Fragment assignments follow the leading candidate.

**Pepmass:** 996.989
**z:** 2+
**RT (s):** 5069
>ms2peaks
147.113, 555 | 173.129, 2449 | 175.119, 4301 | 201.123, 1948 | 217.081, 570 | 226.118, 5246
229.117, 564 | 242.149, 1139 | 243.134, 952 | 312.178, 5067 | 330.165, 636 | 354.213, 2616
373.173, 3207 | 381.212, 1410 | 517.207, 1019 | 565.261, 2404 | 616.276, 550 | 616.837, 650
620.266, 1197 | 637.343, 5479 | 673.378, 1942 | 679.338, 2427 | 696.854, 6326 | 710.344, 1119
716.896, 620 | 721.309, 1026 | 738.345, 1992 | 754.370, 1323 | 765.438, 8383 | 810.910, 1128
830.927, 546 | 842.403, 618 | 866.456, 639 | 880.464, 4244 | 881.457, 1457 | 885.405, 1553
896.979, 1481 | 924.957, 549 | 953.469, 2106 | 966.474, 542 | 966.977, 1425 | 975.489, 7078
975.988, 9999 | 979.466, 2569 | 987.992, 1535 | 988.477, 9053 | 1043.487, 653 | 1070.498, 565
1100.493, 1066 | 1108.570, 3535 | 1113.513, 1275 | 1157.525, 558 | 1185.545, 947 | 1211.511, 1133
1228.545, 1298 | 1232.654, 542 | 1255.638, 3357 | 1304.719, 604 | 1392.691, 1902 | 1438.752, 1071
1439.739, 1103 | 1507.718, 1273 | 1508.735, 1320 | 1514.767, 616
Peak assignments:
mz,ion
175.119,y1+
312.178,y2+
637.343,y5+
765.438,y6+
880.464,y7+
1108.570,y9+
1255.638,y10+
1392.691,y11+
696.854,y11++
1507.718,y12+
754.370,y12++
810.910,y13++
924.957,y15++
373.173,b3+
738.345,b6+
885.405,b7+
1113.513,b9+
1228.545,b10+
226.118,b2-H2O+
710.344,a6+
987.992,precursor-H2O++
988.477,precursor-NH3++
201.123,VE-CO internal
229.117,VE internal
243.134,EL internal
Candidate sequences:
1. [+43.0058]-TVELDHFLDDKPVEHR | 85%
Mods: carbamylation on the N-terminus; Explained intensity: 56%; Bond coverage: 11 of 15; Protein's organism: Nematostella vectensis; Precursor neutral mass: 1991.963 Da; Stretches of unproven order: V2-E3, L8-D9, P12-E14

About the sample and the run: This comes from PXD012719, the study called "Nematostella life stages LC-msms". Organism: Nematostella vectensis. Protein digestion was performed with trypsin. Fragment spectra were generated by HCD and measured on Q Exactive.